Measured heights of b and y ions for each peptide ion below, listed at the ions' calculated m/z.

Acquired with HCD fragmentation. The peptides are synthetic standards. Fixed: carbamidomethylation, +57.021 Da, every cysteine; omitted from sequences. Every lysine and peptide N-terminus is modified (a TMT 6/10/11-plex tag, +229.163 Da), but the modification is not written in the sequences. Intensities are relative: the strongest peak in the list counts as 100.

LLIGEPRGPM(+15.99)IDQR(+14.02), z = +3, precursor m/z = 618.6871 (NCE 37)
189.135	16	y1
317.193	100	y2
343.254	14	b1
432.220	2	y3
456.338	16	b2
504.824	3	b7^2
533.335	3	b8^2
545.304	2	y4
550.287	18	y9^2
569.422	9	b3
626.444	12	b4
655.379	1	b10^2
755.486	32	b5
769.434	13	b12^2
833.463	1	b13^2
846.414	2	y7

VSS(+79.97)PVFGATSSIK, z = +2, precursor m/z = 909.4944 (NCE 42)
329.239	91	b1
376.276	100	y1
416.271	35	b2
489.360	27	y2
576.392	27	y3
618.363	1	y10^2
663.424	34	y4
764.472	21	y5
779.390	3	b5
835.509	9	y6
892.530	23	y7
1039.599	20	y8
1138.667	3	y9
1235.720	11	y10

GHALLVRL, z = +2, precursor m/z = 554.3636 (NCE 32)
287.192	25	b1
288.203	12	y2
304.690	60	b4^2
361.232	87	b5^2
387.271	9	y3
410.766	21	b6^2
411.271	12	y7^2
424.251	31	b2
488.816	100	b7^2
495.288	36	b3
500.355	13	y4
608.372	61	b4
613.440	13	y5
684.477	23	y6
721.456	47	b5
820.524	31	b6
821.536	28	y7